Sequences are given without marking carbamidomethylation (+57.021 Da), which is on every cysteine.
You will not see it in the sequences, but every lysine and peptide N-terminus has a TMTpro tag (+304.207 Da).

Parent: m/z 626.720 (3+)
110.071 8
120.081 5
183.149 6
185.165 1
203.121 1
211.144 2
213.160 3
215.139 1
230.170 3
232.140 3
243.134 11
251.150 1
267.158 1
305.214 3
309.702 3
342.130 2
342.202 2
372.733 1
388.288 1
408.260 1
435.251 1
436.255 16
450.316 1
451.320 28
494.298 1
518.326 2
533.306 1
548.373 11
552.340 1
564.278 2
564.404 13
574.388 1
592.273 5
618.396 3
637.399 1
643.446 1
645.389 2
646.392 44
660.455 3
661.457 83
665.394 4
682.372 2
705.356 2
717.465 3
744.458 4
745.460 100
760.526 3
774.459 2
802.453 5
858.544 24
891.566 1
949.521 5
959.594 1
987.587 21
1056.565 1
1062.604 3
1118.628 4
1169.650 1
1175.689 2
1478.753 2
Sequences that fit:
  MPIVLEMVPLK (99%)
Modifications: only the fixed ones
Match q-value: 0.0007
From protein: Cytochrome c oxidase subunit 2 (Mt-co2, P00406)
Residues: 207-217
Observed mass: 1877.138 Da
Specificity: one end was not made by the enzyme
Order not shown by the fragments: none
Marked peaks:
183.149: internal-PI-CO
185.165: internal-IV-CO
211.144: internal-PI
213.160: internal-IV
215.139: internal-LE-CO
243.134: internal-LE
305.214: intact tag
342.202: internal-VLE
408.260: a1
436.255: b1
451.320: y1
533.306: b2
552.340: internal-PIVLE
564.404: y2
618.396: a3
643.446: y3-H2O
646.392: b3
661.457: y3
717.465: a4
745.460: b4
760.526: y4
858.544: b5
891.566: y5
959.594: a6
987.587: b6
1118.628: b7

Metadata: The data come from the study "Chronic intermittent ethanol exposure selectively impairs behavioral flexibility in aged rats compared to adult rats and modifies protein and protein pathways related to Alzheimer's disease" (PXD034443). The analysed material came from Rattus norvegicus. Experimental condition: material: hippocampus; time: young adult (8 weeks old at start); tmt mix: ethanol gavage and water gavage rats; fraction: 20. The digestion used trypsin. Spectra from Q Exactive HF.